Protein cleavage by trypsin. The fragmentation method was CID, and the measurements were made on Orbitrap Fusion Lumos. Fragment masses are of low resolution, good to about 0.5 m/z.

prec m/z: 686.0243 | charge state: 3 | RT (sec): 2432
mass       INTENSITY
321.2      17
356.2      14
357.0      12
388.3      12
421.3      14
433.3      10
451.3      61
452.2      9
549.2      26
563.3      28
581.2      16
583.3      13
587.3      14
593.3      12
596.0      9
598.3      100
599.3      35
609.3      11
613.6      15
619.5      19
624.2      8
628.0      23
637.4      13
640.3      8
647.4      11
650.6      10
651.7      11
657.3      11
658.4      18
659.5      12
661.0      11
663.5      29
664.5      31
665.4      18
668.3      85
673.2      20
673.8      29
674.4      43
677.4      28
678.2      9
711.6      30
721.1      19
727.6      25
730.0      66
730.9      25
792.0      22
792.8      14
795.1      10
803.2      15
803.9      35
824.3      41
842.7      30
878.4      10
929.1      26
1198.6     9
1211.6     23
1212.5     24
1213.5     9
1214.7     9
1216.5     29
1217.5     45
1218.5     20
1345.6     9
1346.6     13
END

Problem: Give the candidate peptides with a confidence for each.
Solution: VTTATEQAEREEIM[Oxidation]K[TMTpro]
Probability: 0.99
Could also be: nothing close

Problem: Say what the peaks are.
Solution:
ion	m/z
y1-H2O	433.3
y1	451.3
y1 iso1	452.2
y6²⁺	563.3
y2-NH3	581.2
y2	598.3
y2 iso1	599.3
b11²⁺	609.3
y7²⁺	628.0
y8²⁺	663.5
b12-H2O²⁺	664.5
b12²⁺	673.8
y3	711.6
y9²⁺	727.6
b13²⁺	730.0
y10²⁺	792.0
y11²⁺	842.7
y12²⁺	878.4
b11-H2O	1198.6
b11	1216.5
b12	1345.6

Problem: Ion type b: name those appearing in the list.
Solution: b11, b12 and b13.